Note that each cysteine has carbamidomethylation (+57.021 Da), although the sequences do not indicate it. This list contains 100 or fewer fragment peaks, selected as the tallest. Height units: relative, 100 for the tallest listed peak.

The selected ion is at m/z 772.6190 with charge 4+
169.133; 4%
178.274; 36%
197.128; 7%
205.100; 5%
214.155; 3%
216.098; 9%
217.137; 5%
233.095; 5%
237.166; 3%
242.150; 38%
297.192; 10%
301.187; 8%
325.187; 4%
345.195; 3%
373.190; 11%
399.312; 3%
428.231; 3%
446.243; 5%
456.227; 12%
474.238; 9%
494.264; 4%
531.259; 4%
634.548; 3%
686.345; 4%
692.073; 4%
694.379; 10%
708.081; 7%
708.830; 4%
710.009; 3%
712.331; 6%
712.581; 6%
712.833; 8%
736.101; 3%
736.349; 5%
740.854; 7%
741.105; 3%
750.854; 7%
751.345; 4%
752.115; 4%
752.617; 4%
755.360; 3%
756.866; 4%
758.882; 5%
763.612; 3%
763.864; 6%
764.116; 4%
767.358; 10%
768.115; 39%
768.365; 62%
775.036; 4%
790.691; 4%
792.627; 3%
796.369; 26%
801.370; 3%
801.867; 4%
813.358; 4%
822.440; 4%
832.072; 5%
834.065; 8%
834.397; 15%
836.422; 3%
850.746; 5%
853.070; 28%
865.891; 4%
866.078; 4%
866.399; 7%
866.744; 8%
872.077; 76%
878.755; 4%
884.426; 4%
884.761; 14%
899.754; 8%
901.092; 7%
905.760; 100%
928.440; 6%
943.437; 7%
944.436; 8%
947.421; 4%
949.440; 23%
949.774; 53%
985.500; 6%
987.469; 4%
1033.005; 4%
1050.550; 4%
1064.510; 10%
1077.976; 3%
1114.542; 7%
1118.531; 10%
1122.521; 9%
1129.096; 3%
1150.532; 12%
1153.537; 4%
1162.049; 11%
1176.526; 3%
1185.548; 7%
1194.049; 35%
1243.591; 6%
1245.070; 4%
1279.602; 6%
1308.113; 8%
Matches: {"AGLMTGGISGDANNRWDKEEYQSLM[Oxidation]SLK": "99%"}
PTMs: oxidation on M25 | Formula: C130H207N37O46S2 | Calculated monoisotopic mass: 3086.4437 Da | Mass error: +1.0 ppm | Intensity explained: 68% | Protein match: Structural maintenance of chromosomes protein 1 (SMC1, P32908) | Organism: Saccharomyces cerevisiae | Order not shown by the fragments: A1-L3, G10-D11, A12-W16, S23-L24, M25-K28
Assignments:
internal MT-CO: 205.100
a3: 214.155
internal QS: 216.098
internal MT: 233.095
b3: 242.150
a4: 345.195
b4: 373.190
a5: 446.243
b5-H2O: 456.227
b5: 474.238
y4: 494.264
b6: 531.259
y11++: 686.345
y6: 694.379
y17+++: 710.009
y25++++: 712.331
y25++++ iso1: 712.581
y25++++ iso2: 712.833
y19+++: 767.358
precursor-H2O++++: 768.115
precursor-NH3++++: 768.365
y20+++: 796.369
b16++: 801.370
b16++ iso1: 801.867
y7: 822.440
y21+++: 834.065
y21+++ iso1: 834.397
y22+++: 853.070
y23+++: 872.077
y24+++: 905.760
y25+++: 949.440
y25+++ iso1: 949.774
y8: 985.500
b19++: 987.469
y9-CH4SO: 1050.550
y17++: 1064.510
y9: 1114.542
y19-CH4SO++: 1118.531
y19++: 1150.532
y20-CH4SO++: 1162.049
y20++: 1194.049
y10: 1243.591

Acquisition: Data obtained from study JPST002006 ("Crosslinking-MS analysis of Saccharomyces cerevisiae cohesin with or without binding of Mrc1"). Species: Saccharomyces cerevisiae. Digestion protease: trypsin. Instrument for these spectra: Orbitrap Fusion Lumos.